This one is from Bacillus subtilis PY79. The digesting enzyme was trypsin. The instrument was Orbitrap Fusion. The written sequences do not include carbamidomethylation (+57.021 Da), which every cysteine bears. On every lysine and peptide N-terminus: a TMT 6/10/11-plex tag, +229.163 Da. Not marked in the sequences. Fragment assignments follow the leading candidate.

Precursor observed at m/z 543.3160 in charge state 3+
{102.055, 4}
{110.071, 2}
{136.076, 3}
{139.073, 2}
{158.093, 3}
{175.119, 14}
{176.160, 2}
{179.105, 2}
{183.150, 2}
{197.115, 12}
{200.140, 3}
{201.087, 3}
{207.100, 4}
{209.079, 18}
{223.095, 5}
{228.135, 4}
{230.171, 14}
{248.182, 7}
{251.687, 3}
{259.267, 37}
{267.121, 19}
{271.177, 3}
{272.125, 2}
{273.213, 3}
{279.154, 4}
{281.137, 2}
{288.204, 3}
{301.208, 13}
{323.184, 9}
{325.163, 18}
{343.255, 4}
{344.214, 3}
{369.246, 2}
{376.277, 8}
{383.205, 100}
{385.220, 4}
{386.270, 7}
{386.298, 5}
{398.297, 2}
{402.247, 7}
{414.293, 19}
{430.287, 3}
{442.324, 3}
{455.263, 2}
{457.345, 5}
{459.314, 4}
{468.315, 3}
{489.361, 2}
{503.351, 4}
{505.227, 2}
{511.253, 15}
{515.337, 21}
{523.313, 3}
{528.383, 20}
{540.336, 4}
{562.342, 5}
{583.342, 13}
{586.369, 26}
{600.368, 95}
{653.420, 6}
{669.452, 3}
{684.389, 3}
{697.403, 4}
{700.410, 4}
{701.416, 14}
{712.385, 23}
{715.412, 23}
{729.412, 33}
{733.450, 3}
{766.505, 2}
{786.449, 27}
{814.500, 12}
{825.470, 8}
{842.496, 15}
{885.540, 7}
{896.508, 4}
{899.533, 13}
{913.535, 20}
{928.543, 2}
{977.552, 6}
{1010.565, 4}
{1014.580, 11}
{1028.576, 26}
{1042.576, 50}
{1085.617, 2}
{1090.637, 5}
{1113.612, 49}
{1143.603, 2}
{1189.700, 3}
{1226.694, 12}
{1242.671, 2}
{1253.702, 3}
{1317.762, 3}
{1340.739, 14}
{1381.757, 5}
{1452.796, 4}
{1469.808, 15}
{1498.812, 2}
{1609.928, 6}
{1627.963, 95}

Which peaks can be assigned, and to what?
y(1) = 175.119 | y(2) = 288.204 | y(3) = 402.247 | y(5) = 586.369 | y(6) = 715.412 | y(7) = 786.449 | y(8) = 899.533 | y(9) = 1028.576 | y(10) = 1143.603 | y(11) = 1242.671 | b(1) = 386.270 | b(3) = 600.368 | b(4) = 729.412 | b(5) = 842.496 | b(6) = 913.535 | b(7) = 1042.576 | b(8) = 1113.612 | b(9) = 1226.694 | b(10) = 1340.739 | y(1)-NH3 = 158.093 | y(2)-NH3 = 271.177 | y(3)-NH3 = 385.220 | y(6)-H2O = 697.403 | y(9)-H2O = 1010.565 | b(2)-NH3 = 468.315 | b(3)-NH3 = 583.342 | b(4)-NH3 = 712.385 | b(5)-NH3 = 825.470 | b(6)-NH3 = 896.508 | a(2) = 457.345 | a(4) = 701.416 | a(5) = 814.500 | a(6) = 885.540 | a(7) = 1014.580 | a(8) = 1085.617 | int. LN-CO = 200.140 | int. AE = 201.087 | int. LN = 228.135 | int. AEA = 272.125 | immonium E = 102.055 | cleaved tag = 230.171

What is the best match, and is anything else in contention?
1. RVDELAEALNLR, probability 99%

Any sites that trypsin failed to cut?
1 in total, after R1.

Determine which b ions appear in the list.
b1, b3, b4, b5, b6, b7, b8, b9 and b10.

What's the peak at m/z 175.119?
m/z 175.119 is labelled y(1), which refers to the last residue (R), charge 1+.